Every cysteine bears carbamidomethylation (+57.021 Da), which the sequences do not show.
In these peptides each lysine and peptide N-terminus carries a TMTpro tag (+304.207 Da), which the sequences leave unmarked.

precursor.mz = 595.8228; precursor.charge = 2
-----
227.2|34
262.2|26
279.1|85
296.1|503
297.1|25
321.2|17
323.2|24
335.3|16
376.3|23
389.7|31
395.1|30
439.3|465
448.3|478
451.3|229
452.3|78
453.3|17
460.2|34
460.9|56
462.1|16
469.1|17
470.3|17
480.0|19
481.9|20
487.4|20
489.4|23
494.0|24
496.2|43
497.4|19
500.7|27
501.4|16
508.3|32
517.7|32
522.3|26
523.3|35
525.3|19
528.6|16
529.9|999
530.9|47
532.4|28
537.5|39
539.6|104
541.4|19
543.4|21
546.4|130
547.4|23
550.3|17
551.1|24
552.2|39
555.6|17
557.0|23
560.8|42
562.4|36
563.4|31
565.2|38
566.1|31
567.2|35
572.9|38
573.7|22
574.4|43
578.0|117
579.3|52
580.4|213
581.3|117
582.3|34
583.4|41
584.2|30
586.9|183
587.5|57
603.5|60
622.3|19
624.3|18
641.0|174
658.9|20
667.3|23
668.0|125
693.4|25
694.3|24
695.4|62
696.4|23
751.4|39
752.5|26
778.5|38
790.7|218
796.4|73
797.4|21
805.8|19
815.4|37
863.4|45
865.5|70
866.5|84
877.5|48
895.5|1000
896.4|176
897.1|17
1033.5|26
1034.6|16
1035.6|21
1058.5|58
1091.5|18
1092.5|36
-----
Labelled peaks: y2 +YN at 296.1, y3 +V at 395.1, y4 +T at 496.2, y5 +A at 567.2, b1 +A at 376.3, b2 +F at 523.3, b4 +TA at 695.4, b5 +T at 796.4, b6 +V at 895.5, b7 +Y at 1058.5, y2-17 at 279.1, b5-18 at 778.5, b6-18 at 877.5, precursor-18^2+ at 586.9, b4 M+1 at 696.4, b6 M+1 at 896.4
Sequence: AFTATVYN (0.99)
Mods: only the fixed ones | Theoretical neutral mass: 1189.6304 Da | Precursor error: +0.6 ppm | Bonds covered: 7 of 7 | Protein's organism: Homo sapiens

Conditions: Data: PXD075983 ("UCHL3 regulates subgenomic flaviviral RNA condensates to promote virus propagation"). Organism of origin: Homo sapiens. Sample details: strain: HEK293; material: streptavidin pulldown of cell lysate; extract: biotinylated proteins (BASU proximity labelling, streptavidin enrichment); mixed conditions: ZIKV sfRNA-BoxB or control RNA motif, Zika virus or mock infection. Protease used: trypsin. For these measurements the instrument was Q Exactive HF and fragmentation was done by CID. Fragment tolerance: 0.5 m/z.